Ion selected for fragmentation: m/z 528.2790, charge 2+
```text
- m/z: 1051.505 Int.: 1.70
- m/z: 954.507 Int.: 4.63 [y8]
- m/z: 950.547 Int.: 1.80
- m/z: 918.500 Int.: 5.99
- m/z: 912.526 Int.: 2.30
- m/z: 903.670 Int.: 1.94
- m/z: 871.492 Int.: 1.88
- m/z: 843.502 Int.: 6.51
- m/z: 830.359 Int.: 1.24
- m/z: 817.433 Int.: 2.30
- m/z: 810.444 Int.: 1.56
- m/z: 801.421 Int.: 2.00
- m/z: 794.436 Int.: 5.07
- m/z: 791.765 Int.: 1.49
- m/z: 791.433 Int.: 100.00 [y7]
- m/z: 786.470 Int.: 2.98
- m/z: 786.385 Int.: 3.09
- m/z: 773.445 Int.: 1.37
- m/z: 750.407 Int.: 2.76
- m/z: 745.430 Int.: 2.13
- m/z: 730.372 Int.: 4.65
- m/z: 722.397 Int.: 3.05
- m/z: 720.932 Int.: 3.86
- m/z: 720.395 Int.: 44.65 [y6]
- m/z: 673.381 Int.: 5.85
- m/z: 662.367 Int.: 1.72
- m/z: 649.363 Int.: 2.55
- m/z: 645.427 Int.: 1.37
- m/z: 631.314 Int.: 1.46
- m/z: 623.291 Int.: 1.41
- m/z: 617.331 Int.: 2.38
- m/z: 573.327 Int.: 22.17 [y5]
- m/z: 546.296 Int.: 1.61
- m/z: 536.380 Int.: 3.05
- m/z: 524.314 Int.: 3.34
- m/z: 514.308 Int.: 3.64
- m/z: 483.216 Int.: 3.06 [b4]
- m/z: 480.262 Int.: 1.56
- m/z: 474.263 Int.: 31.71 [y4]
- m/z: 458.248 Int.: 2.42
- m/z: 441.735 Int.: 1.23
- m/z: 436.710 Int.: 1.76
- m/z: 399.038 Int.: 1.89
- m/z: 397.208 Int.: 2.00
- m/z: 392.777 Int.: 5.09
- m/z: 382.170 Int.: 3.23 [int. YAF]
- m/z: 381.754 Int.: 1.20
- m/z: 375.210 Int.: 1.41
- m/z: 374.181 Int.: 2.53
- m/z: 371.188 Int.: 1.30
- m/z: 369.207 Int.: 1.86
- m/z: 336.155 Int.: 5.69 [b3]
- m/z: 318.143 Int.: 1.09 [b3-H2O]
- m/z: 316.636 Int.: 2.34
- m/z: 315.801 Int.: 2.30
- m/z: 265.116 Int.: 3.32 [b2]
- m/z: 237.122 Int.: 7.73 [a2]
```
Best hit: TYAFVGLER (99%)
PTMs: none
Molecular formula: C49H74N12O14
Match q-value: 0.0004

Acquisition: The digestion used trypsin. Run on timsTOF Pro.